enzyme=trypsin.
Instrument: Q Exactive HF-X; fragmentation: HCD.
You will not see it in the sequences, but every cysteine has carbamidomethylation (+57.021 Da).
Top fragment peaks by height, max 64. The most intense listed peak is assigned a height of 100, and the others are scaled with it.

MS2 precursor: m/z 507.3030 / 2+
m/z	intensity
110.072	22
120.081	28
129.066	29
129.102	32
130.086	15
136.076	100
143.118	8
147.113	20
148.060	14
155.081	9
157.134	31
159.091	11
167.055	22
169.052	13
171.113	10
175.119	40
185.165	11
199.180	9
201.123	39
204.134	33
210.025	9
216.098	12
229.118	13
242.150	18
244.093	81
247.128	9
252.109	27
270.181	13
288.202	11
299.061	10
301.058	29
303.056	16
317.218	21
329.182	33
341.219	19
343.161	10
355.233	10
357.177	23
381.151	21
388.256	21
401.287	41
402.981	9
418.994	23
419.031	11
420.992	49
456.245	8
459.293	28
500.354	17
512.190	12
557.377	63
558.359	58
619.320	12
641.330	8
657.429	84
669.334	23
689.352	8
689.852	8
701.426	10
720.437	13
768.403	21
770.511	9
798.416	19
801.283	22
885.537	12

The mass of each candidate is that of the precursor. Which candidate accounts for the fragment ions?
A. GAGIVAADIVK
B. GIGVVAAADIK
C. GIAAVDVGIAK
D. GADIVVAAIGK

Choice D, GADIVVAAIGK.

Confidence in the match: secure, 99%
Annotated peaks: 657.429 = y7, 244.093 = b3, 558.359 = y6, 329.182 = a4, 204.134 = y2, 129.102 = y1-H2O, 129.066 = b2, 459.293 = y5, 357.177 = b4, 388.256 = y4, 317.218 = y3, 147.113 = y1, 341.219 = internal VVAA, 242.150 = internal VAA, 130.086 = y1-NH3, 270.181 = internal VVA, 216.098 = a3, 885.537 = y9, 355.233 = internal VAAI, 770.511 = y8, 456.245 = b5
Probable second peptide in the scan: NHEMSSDYGVLLR, charge 3, m/z 507.58; its peaks: 175.119 = y1, 252.109 = b2, 288.202 = y2, 381.151 = b3, 401.287 = y3, 500.354 = y4, 512.190 = b4, 557.377 = y5, 720.437 = y6, 801.283 = b7